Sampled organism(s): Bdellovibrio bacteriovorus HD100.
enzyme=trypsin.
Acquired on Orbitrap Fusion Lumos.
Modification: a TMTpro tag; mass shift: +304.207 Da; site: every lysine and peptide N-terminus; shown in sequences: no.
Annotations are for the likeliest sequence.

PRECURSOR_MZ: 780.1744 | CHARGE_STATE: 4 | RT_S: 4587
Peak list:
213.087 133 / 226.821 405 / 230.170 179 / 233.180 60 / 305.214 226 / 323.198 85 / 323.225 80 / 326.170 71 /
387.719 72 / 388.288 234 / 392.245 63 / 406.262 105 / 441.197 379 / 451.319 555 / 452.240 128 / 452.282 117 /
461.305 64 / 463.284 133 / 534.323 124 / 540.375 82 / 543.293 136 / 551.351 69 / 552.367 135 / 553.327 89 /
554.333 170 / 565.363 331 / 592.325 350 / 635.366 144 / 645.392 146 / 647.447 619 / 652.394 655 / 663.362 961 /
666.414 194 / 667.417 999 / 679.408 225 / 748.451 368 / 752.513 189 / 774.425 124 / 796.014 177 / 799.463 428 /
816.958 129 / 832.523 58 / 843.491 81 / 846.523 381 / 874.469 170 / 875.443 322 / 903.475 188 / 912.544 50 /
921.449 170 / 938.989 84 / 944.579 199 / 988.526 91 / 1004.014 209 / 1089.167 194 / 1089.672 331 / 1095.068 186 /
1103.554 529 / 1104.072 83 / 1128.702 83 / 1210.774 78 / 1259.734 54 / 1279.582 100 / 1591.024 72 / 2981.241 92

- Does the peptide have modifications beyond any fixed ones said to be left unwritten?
  Modifications to report: none.

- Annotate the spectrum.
  y1 +K 451.319
y2 +N 565.363
y3 +S 652.394
y4 +F 799.463
y5 +L 912.544
b1 +S 392.245
b2 +A 463.284
b3 +E 592.325
b4 +A 663.362
b6 +PD 875.443
b7 +L 988.526
b8 +D 1103.554
b10++ +PK 816.958
b11++ +D 874.469
b12++ +E 938.989
y3-NH3 635.366
b15-NH3++ 1095.068
int. PDL 326.170
int. PDLD 441.197
int. DPK 645.392
int. PKDE 774.425
int. PKDEE 903.475
intact tag 305.214

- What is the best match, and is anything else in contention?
  1. SAEAPDLDPKDEEVTLFSNK (0.99)
Looks chimeric with: TGALTPVAIMKPVK [z=3] - b3 534.323, b5 748.451, b7 944.579, y5 1210.774, b10 1259.734, y9 1591.024